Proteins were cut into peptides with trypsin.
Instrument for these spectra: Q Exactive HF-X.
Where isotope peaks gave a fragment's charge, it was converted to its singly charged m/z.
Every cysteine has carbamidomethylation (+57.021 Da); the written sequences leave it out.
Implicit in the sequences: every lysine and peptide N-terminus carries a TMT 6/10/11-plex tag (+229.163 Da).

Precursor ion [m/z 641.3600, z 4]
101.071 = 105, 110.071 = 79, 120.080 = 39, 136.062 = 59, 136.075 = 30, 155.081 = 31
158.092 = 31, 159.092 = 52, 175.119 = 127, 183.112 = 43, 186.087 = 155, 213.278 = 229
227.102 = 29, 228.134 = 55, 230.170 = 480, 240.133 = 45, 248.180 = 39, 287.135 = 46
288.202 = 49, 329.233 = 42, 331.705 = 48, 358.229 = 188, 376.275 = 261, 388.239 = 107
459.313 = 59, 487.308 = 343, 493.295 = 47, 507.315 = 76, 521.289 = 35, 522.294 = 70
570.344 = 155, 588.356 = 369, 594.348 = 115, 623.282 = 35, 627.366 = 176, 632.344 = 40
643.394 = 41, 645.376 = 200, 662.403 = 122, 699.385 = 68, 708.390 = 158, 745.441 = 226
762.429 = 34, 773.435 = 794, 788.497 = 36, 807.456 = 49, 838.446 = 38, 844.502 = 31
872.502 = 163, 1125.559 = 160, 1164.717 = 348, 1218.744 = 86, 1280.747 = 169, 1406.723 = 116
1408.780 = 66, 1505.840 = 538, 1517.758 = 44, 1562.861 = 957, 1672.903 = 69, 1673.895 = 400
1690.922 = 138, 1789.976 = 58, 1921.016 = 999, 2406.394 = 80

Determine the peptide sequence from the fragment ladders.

The uncharged mass of the precursor at m/z 641.3600 (4+) is 2561.411 Da.

The y series is read from the C-terminus and starts from water plus a proton (19.018):
y1 376.275: +357.257 = K(+229.16)
y2 507.315: +131.040 = M
y3 594.348: +87.033 = S
y4 708.390: +114.042 = N
y5 807.456: +99.066 = V
y6 1164.717: +357.261 = K(+229.16)
y8 1408.780: +244.063 = possibly D + E (order not shown)
y9 1505.840: +97.060 = P
y10 1562.861: +57.021 = G
y11 1690.922: +128.061 = Q
y12 1789.976: +99.054 = V
End of the y ladder to MH+: 772.44 = an unassigned stretch

b ions in order from the N-terminus, measured from a proton (1.007):
b2 388.239: +387.232 = possibly A + S, or G + T, after taking off the terminal +229.16 (order not shown)
b3 487.308: +99.069 = V
b4 588.356: +101.048 = T
b5 645.376: +57.020 = G
b6 773.435: +128.059 = Q
b7 872.502: +99.067 = V

Putting the steps together: <387.232>VTGQVQGP<244.063>KVNSMK. This is not a full sequence.

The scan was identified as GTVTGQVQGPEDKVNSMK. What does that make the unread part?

[TMT6plex]-GT weighs 387.232, for the gap of 387.232.
ED weighs 244.070, for the gap of 244.063.
Its calculated mass is 2561.409 Da, and the precursor gives 2561.411.

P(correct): 99%
Peaks accounted for: 376.275 is y1; 507.315 is y2; 594.348 is y3; 708.390 is y4; 807.456 is y5; 1164.717 is y6; 1408.780 is y8; 1505.840 is y9; 1562.861 is y10; 1690.922 is y11; 1789.976 is y12; 388.239 is b2; 487.308 is b3; 588.356 is b4; 645.376 is b5; 773.435 is b6; 872.502 is b7; 1672.903 is y11-H2O; 1673.895 is y11-NH3; 570.344 is b4-H2O; 627.366 is b5-H2O; 459.313 is a3; 745.441 is a6; 844.502 is a7; 155.081 is GP internal; 158.092 is GQ-CO internal; 186.087 is GQ internal; 227.102 is PE internal; 228.134 is QV internal; 287.135 is TGQ internal; 699.385 is PEDK internal; 101.071 is immonium Q; 230.170 is whole tag